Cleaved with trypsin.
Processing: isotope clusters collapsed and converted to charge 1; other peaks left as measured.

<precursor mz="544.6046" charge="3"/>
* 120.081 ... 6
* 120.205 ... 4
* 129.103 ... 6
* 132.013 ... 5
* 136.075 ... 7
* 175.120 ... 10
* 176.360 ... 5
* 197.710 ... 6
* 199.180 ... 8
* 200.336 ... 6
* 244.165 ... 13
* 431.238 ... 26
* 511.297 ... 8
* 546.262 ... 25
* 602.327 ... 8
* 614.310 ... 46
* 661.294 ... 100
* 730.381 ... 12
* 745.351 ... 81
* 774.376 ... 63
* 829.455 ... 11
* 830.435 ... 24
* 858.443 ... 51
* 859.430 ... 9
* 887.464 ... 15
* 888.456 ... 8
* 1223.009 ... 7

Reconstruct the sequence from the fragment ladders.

With m/z 544.6046 and charge 3+, the precursor has a neutral mass of 1630.792 Da.

The y-ion series, read from the C-terminus, with a start of 19.018 (water plus a proton):
y1 175.120: +156.102 = R
y3 431.238: +256.118 = a gap consistent with Q + Q
y4 546.262: +115.024 = D
y5 661.294: +115.032 = D
y6 774.376: +113.082 = L/I
y7 887.464: +113.088 = L/I
Spacing between the final y ion and MH+: 744.34 = a stretch that the mass alone does not identify

The b series goes from the N-terminus, and its starting value is a proton (1.007):
b ion 614.310: +613.303 = a stretch that the mass alone does not identify
b ion 745.351: +131.041 = M
b ion 858.443: +113.092 = L/I

Sequence with mass gaps: [613.303]MLLDD[256.118]R. Read L as L or I.

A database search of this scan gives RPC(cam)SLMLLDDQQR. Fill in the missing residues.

613.303 Da is RPC(cam)SL, whose residues add up to 613.301.
256.118 Da is QQ, whose residues add up to 256.117.
Whole peptide: calculated 1630.792 Da, measured 1630.792.

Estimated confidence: 0.99
Fragment annotation: 661.294: y5, 745.351: b6, 774.376: y6, 858.443: b7, 614.310: b5, 431.238: y3, 546.262: y4, 887.464: y7, 175.120: y1